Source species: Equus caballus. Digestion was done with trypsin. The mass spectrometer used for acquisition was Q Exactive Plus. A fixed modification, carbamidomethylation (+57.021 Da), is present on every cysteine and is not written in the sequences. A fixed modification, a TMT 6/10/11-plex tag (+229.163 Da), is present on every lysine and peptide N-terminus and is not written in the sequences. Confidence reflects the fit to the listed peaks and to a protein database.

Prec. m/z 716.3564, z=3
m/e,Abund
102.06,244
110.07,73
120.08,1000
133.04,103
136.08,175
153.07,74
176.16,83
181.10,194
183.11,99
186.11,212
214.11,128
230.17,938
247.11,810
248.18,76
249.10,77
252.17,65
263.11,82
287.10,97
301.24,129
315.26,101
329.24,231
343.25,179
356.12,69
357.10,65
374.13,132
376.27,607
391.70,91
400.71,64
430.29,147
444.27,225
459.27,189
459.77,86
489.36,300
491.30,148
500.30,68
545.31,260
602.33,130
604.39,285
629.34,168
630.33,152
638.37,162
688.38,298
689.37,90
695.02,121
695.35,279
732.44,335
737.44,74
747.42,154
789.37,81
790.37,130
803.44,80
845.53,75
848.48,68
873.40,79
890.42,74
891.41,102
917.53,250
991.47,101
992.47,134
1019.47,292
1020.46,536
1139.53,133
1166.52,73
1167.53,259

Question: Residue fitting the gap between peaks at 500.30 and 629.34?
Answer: That is a gap of 129.04, so it matches glutamate (E) (residue mass 129.04).

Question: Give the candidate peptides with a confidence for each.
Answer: VNGECTEFPM[Oxidation]VFDK
Estimated probability: 98%

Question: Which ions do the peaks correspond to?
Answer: [(102.06, "immonium E"), (120.08, "immonium F"), (133.04, "immonium C(cam)"), (230.17, "whole tag"), (301.24, "a1"), (329.24, "b1"), (376.27, "y1"), (491.30, "y2"), (500.30, "b3"), (629.34, "b4"), (638.37, "y3"), (695.02, "parent-CH4SO+++"), (695.35, "parent-CH4SO+++ M+1"), (737.44, "y4"), (789.37, "b5"), (873.40, "b6-NH3"), (890.42, "b6"), (917.53, "y6-CH4SO"), (991.47, "a7"), (1019.47, "b7"), (1166.52, "b8")]

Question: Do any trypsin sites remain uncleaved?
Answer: No missed cleavages.

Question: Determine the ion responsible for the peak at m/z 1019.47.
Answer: You are looking at b7 at m/z 1019.47, which corresponds to the first 7 residues (VNGECTE), charge 1+.